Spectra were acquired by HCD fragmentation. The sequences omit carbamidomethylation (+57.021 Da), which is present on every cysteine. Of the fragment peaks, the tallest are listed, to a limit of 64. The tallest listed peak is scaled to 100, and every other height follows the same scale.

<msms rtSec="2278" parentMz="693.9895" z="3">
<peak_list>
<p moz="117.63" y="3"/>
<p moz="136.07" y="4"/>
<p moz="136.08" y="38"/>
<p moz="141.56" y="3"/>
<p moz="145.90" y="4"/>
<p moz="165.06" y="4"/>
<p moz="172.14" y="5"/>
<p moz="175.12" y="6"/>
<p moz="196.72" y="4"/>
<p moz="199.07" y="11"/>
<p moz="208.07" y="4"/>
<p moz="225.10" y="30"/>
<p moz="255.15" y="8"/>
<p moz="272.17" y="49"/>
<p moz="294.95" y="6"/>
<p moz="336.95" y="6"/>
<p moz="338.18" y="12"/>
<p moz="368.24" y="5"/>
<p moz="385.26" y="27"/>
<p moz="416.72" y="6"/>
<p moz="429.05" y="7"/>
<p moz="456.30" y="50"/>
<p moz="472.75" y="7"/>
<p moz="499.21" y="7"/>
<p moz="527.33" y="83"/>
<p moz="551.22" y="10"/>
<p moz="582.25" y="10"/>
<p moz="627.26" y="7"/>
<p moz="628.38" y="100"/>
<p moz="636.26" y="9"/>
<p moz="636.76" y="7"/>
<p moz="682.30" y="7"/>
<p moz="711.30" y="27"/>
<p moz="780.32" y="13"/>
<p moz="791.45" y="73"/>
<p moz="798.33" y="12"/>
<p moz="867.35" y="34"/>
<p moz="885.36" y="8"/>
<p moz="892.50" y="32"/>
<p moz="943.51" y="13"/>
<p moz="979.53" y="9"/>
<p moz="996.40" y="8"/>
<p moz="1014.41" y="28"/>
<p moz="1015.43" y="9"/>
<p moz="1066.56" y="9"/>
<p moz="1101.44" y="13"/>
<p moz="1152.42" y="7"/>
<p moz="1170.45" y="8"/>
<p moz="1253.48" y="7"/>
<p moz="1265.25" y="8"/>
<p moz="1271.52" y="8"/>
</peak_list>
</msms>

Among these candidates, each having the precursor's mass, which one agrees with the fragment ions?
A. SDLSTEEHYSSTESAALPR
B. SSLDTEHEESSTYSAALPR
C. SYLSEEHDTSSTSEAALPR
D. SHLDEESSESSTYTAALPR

(D)
Matched b and y fragment ions: 5 for A, 5 for B, 5 for C and 19 for D.

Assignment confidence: 99%
Fragment ions: 136.08 immonium Y, 175.12 y1, 225.10 b2, 255.15 y2-NH3, 272.17 y2, 338.18 b3, 368.24 y3-NH3, 385.26 y3, 456.30 y4, 527.33 y5, 551.22 b10++, 582.25 b5, 628.38 y6, 636.26 b12-H2O++, 711.30 b6, 780.32 b7-H2O, 791.45 y7, 798.33 b7, 867.35 b8-H2O, 885.36 b8, 892.50 y8, 979.53 y9, 996.40 b9-H2O, 1014.41 b9, 1066.56 y10, 1101.44 b10, 1271.52 b12-H2O